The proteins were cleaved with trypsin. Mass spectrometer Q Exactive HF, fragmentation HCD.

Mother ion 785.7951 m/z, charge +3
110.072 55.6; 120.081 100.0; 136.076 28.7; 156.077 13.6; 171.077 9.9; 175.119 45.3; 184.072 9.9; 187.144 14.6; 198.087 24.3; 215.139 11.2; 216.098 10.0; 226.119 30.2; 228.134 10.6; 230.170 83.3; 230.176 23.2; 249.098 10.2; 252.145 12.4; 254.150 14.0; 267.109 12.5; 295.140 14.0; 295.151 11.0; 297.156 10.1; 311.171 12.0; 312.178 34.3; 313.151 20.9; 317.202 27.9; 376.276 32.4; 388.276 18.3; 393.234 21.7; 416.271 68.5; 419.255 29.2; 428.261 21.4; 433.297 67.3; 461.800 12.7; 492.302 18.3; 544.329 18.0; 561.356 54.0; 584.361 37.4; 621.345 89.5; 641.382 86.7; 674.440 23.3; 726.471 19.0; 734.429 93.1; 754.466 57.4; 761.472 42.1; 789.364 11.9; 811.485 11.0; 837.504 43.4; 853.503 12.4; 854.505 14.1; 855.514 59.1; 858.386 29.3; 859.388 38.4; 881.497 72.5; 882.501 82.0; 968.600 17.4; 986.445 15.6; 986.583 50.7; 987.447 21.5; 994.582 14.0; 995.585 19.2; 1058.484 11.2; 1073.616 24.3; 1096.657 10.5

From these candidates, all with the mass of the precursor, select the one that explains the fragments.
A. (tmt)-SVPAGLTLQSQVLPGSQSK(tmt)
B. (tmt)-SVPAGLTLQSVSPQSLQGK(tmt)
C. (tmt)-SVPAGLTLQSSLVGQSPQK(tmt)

Best fit: B
Series b and y, matched ions: 9 for A, 15 for B and 9 for C.

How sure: high
Fragment ions:
187.144: internal-LT-CO
198.087: internal-QS-H2O
215.139: internal-LT
216.098: internal-QS
226.119: internal-PQ
230.170: whole tag
295.140: internal-SPQ-H2O
313.151: internal-SPQ
317.202: b(1)
376.276: y(1)
388.276: a(2)
416.271: b(2)
433.297: y(2)
544.329: y(3)-NH3
561.356: y(3)
584.361: b(4)
641.382: b(5)
674.440: y(4)
726.471: a(6)
754.466: b(6)
761.472: y(5)
837.504: b(7)-H2O
855.514: b(7)
968.600: b(8)
986.583: y(7)
1073.616: y(8)
1096.657: b(9)